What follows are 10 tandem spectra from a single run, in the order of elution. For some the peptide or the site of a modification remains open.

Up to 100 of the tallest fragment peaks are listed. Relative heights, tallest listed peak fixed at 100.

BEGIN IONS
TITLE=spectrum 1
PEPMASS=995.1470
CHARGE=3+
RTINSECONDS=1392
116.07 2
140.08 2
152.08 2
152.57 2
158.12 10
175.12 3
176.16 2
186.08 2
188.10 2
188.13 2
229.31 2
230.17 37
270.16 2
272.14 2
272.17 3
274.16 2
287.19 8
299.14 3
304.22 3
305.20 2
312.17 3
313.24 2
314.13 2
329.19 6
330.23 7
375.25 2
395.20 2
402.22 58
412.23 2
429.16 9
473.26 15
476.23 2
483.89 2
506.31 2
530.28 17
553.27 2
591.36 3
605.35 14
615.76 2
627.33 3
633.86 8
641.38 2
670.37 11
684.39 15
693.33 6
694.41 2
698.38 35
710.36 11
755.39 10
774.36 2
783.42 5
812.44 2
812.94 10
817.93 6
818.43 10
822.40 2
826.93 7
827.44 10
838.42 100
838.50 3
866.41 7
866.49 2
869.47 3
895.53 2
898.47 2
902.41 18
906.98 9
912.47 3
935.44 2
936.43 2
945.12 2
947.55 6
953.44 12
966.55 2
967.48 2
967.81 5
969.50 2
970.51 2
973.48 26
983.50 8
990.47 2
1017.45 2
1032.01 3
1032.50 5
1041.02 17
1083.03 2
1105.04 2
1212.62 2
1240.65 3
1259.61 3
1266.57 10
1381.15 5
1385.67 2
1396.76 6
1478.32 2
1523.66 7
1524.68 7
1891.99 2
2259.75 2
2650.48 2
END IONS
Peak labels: nothing assigned
Assignment: no reliable match

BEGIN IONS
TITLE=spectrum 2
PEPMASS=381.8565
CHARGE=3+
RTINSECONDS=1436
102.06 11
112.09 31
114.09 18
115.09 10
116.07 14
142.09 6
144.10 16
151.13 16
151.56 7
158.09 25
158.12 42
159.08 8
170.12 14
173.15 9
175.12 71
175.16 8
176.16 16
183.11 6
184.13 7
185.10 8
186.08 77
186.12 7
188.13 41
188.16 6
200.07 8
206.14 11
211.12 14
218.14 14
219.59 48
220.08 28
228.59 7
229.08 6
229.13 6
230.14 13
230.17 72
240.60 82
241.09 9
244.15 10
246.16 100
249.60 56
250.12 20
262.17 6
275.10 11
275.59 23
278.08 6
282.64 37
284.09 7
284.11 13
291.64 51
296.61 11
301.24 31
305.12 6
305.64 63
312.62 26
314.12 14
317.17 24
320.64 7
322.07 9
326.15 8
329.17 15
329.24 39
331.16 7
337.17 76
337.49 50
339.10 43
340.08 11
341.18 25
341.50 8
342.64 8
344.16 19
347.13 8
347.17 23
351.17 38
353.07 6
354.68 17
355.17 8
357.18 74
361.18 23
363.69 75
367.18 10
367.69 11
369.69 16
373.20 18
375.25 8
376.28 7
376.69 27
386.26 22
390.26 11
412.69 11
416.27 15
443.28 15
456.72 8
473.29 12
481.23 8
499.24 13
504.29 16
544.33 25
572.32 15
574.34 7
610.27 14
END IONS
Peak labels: immonium E 102.06, immonium R-NH3 112.09, y1-NH3 158.09, y1 175.12, y3++ 200.07, y2-NH3 229.13, whole tag 230.17, y4-H2O++ 240.60, y4-NH3++ 241.09, y2 246.16, y4++ 249.60, a1 301.24, y5-H2O++ 305.12, y5++ 314.12, b1 329.24, b2 416.27
Assignment: (tmt)-VSTEVDAR, carrying a calcium ion in place of two protons (+37.947 Da) at an undetermined site
Confidence: 0.90

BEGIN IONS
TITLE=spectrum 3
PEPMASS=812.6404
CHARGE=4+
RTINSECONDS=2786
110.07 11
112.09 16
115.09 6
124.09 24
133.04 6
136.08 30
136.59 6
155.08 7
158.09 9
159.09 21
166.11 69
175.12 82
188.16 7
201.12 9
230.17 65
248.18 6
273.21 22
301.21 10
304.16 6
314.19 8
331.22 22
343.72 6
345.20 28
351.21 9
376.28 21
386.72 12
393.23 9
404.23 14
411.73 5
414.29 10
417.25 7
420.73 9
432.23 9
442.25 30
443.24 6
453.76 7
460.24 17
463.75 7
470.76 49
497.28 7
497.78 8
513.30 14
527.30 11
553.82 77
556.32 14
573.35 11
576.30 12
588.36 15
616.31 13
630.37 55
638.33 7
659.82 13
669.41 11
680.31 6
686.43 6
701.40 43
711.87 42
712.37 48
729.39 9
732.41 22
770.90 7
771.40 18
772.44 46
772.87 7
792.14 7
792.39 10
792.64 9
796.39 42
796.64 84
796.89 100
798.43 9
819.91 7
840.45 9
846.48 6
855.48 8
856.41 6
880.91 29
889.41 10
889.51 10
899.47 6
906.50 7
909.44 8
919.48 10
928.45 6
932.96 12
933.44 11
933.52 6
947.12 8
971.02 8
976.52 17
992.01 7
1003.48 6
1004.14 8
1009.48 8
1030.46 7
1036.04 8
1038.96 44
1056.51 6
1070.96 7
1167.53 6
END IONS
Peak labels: immonium R-NH3 112.09, immonium C(cam) 133.04, immonium Y 136.08, y1-NH3 158.09, immonium W 159.09, y2++ 166.11, y1 175.12, whole tag 230.17, y2-NH3 314.19, y2 331.22, y5++ 343.72, b1 345.20, a2 404.23, b2 432.23, y3-H2O 442.25, y3-NH3 443.24, y7++ 453.76, y8++ 497.28, y8++ isotope 497.78, y9++ 553.82, y4-NH3 556.32, y4 573.35, b4-CH4SO 616.31, y5-NH3 669.41, b4 680.31, y5 686.43, y13++ 711.87, y13++ isotope 712.37, b5-CH4SO 729.39, p-CH4SO++++ 796.39, p-CH4SO++++ isotope 796.64, p-CH4SO++++ 2nd isotope 796.89, y15++ 819.91, y22+++ 856.41, y17++ 932.96, y8-NH3 976.52, b17++ 1070.96
Assignment: (tmt)-DSM(ox)TLC(cam)WSRPETDGGSDISGYIIERR picked at isotope +1
Confidence: 0.98

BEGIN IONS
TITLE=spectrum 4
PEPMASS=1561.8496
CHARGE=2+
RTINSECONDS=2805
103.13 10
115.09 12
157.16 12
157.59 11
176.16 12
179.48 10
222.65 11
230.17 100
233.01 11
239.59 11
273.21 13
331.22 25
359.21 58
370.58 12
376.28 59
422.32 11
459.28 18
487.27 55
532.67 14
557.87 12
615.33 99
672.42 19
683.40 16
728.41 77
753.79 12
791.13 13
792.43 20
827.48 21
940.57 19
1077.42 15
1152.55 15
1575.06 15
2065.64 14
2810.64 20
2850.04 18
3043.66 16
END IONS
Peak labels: whole tag 230.17, a1 331.22, b1 359.21, y1 376.28, a2 459.28, b2 487.27, b3 615.33, b4 728.41, b5 827.48, b6 940.57
Assignment: (tmt)-EQQIVIQSSGGLSK(tmt)DDIEN(deam)M(ox)VK(tmt)
Confidence: 0.40
Alternatives: (tmt)-EQQIVIQ(deam)SSGGLSK(tmt)DDIENM(ox)VK(tmt), 0.35; (tmt)-EQQIVIQSSGGLSK(tmt)DDIENM(ox)VK(tmt) picked at isotope +1, 0.10; anything else, 0.15
The 1 Da shift has two readings: isotope or deamidation.

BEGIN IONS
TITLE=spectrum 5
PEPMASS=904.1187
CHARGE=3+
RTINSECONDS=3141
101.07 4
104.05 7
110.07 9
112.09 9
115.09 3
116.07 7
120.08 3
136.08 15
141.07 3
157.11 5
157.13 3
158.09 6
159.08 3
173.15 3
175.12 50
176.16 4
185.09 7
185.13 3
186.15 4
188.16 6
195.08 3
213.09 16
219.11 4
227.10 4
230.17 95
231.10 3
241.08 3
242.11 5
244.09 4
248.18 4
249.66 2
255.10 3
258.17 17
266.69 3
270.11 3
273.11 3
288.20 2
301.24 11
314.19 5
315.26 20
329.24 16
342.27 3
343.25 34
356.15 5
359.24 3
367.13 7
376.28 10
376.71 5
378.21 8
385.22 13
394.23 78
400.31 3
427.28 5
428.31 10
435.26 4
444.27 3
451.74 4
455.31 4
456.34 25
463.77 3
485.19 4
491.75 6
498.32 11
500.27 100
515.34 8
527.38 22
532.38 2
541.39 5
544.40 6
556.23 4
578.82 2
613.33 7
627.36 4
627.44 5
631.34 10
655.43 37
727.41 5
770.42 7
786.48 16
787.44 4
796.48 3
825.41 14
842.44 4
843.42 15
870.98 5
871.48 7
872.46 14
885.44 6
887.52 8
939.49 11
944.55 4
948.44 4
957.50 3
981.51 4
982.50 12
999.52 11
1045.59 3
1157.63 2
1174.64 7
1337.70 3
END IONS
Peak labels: immonium Q 101.07, immonium M 104.05, immonium R-NH3 112.09, immonium Y 136.08, internal TG-H2O 141.07, y1-H2O 157.11, internal LA-CO 157.13, y1-NH3 158.09, internal TG 159.08, y1 175.12, internal DP-CO 185.09, internal LA 185.13, internal DP 213.09, whole tag 230.17, internal TE 231.10, internal QD 244.09, y4-NH3++ 249.66, internal E(me)E-H2O 255.10, y4++ 258.17, internal E(me)E 273.11, y2-NH3 314.19, a1 315.26, b1 343.25, internal PDE(me) 356.15, y6-H2O++ 385.22, y6++ 394.23, y3-NH3 427.28, y7++ 451.74, b2 456.34, internal PDE(me)E 485.19, y8-NH3++ 491.75, y4-NH3 498.32, y8++ 500.27, y4 515.34, b3 527.38, internal PDE(me)EA 556.23, y5-NH3 627.36, a4 627.44, b4 655.43, y6-NH3 770.42, b5 786.48, y6 787.44, y7-NH3 885.44, b6 887.52, b7 944.55, y8-H2O 981.51, y8-NH3 982.50, y8 999.52, b8 1045.59, b9 1174.64, b10 1337.70
Assignment: (tmt)-ILAQMTGTEYMQDPDE(me)EALRR
Confidence: 0.80
Alternatives: (tmt)-ILAQMTGTEYMQDPDEE(me)ALRR, 0.10
Positional isomers that this scan does not fully resolve.

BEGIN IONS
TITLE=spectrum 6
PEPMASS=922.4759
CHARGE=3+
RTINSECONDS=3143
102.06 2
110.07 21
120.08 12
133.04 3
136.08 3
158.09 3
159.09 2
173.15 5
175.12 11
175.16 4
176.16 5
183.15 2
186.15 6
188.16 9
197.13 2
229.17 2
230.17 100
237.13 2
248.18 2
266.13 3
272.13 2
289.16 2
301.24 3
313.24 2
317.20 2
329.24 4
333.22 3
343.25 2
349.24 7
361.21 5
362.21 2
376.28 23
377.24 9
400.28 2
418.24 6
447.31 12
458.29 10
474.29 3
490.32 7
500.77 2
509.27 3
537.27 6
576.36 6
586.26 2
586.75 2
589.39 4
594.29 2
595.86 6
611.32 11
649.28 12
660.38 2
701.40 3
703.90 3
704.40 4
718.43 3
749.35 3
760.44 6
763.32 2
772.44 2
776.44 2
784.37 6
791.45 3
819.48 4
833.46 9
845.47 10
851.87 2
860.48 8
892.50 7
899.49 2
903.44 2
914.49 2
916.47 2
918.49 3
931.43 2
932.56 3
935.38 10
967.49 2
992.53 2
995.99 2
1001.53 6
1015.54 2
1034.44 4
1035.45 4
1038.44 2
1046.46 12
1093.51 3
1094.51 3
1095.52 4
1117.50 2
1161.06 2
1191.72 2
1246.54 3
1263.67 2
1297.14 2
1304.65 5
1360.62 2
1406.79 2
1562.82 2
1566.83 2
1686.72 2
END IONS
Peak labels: immonium E 102.06, immonium F 120.08, immonium C(cam) 133.04, immonium W 159.09, whole tag 230.17, a1 349.24, y1 376.28, b1 377.24, y2 447.31, a2 509.27, b2 537.27, y3 576.36, b3 594.29, y7++ 595.86, y8++ 660.38, y9++ 703.90, y9++ isotope 704.40, y10++ 760.44, y5 776.44, b4 784.37, y6 833.46, y12++ 860.48, a5 903.44, p-H2O+++ 916.47, b5 931.43, b6 1046.46, b7 1117.50, b8 1246.54, y9 1406.79
Assignment: (tmt)-FC(cam)GW(kyn)FDAELSEK(tmt)GAEEAK(tmt)
Confidence: 0.90

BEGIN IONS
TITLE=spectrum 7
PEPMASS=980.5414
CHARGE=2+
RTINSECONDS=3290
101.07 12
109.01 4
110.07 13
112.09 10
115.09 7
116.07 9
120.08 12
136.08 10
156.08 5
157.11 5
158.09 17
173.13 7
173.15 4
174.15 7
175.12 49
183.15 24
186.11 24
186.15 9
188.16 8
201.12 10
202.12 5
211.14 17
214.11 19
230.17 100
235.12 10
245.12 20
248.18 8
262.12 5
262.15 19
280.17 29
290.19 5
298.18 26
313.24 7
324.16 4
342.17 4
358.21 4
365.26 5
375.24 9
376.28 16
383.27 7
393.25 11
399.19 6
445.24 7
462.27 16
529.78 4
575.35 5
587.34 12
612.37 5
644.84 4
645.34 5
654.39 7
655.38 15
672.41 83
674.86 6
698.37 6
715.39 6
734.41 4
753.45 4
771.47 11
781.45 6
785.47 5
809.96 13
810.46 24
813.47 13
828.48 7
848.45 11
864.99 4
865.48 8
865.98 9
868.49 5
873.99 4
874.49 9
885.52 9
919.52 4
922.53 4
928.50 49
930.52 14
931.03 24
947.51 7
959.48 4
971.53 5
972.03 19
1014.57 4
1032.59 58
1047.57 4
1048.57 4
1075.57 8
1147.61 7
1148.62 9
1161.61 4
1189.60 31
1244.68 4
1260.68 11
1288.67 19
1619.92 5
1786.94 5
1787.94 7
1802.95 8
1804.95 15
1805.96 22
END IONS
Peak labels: immonium Q 101.07, immonium R-NH3 112.09, immonium F 120.08, y1-H2O 157.11, y1-NH3 158.09, internal LS-CO 173.13, y1 175.12, internal PL-CO 183.15, internal LS 201.12, internal PL 211.14, whole tag 230.17, y2-NH3 245.12, internal FN 262.12, y2 262.15, internal PLS-H2O 280.17, internal PLS 298.18, y3-NH3 358.21, y3 375.24, y4-NH3 445.24, y4 462.27, y5 575.35, b9++ 644.84, b9++ isotope 645.34, y6-H2O 654.39, y6-NH3 655.38, y6 672.41, y7 771.47, a5 785.47, b5 813.47, y8-NH3 868.49, y8 885.52, b6 928.50, p-H2O++ 971.53, p-NH3++ 972.03, y9-H2O 1014.57, y9 1032.59, a7 1047.57, a7 isotope 1048.57, b7 1075.57, y10 1147.61, y10 isotope 1148.62, a8 1161.61, b8 1189.60, a9 1260.68, b9 1288.67
Assignment: (tmt)-LQGGK(succ)DFNVPLSISR
Confidence: 0.90

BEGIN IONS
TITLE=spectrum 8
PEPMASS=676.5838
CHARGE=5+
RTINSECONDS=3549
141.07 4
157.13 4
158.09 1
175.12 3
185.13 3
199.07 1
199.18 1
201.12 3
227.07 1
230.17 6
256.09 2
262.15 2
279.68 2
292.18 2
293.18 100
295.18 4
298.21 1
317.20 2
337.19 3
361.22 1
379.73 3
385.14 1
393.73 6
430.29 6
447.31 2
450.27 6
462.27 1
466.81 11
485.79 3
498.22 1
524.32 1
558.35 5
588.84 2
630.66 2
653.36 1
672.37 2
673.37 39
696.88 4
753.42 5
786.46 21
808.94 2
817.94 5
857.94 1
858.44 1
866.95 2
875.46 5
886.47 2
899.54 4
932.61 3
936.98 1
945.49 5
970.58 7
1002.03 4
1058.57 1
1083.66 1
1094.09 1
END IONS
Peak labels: y1-NH3 158.09, y1 175.12, whole tag 230.17, internal IIA 298.21, b1 317.20, b2 430.29, b3 558.35, b4 673.37, b5 786.46, b6 899.54, b7 970.58, b8 1083.66
Assignment: (tmt)-SLQDIIAILGM(ox)DELSEEDK(tmt)LTVSRAR picked at isotope +2
Confidence: 0.90

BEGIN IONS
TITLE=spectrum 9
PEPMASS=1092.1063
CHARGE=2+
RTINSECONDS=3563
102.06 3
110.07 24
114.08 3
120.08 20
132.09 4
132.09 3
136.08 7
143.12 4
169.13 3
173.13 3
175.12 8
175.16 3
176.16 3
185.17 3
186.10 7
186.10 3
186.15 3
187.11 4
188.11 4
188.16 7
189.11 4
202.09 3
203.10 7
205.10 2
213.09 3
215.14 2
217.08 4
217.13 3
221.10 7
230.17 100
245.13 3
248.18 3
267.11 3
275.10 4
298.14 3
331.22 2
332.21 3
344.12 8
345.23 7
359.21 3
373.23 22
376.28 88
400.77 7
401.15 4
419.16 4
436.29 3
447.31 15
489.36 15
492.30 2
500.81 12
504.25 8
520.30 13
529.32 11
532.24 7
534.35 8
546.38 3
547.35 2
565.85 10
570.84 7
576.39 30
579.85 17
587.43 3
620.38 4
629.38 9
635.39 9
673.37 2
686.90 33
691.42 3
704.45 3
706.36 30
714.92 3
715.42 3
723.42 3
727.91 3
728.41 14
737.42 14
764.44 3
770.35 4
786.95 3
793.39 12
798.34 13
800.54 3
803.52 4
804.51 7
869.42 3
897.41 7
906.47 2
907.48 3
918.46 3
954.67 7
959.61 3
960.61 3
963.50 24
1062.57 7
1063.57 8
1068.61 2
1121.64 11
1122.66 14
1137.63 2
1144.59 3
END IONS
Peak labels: immonium E 102.06, immonium F 120.08, whole tag 230.17, a1 345.23, b1 373.23, y1 376.28, y2 447.31, a2 492.30, b2 520.30, y3 534.35, y4 635.39, y11-H2O++ 686.90, b4 706.36, y5 764.44, b5 793.39, b6 906.47, b7 963.50, b8 1062.57, b8 isotope 1063.57, y8 1121.64
Assignment: (tmt)-E(me)FADSLGVPFLETSAK(tmt)
Confidence: 0.90

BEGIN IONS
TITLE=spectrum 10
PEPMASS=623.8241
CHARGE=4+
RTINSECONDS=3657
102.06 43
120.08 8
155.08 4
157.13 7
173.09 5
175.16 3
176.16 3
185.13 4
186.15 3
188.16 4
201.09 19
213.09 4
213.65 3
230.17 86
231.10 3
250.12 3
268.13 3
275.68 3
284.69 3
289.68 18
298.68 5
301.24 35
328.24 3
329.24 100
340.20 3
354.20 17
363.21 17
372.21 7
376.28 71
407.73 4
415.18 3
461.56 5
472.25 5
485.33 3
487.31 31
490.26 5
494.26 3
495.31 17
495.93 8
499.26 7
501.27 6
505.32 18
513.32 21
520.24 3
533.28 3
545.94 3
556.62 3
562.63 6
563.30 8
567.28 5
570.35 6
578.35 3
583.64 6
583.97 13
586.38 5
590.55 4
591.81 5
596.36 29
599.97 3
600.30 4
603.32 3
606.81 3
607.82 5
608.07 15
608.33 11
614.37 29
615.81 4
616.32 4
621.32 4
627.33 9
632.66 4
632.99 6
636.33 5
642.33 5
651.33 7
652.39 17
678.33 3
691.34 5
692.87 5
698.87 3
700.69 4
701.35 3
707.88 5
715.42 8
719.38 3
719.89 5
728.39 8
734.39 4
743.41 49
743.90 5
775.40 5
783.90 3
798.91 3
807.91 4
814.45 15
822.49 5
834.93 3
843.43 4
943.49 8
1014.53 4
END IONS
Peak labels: nothing assigned
Assignment: unknown

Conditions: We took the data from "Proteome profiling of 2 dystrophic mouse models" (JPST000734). Derived from Mus musculus. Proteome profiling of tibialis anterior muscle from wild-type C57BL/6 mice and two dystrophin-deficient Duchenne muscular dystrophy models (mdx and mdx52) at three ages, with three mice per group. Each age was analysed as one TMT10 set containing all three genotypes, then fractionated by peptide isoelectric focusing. Cleaved with trypsin. Precursors were fragmented using HCD; instrument: Q Exactive.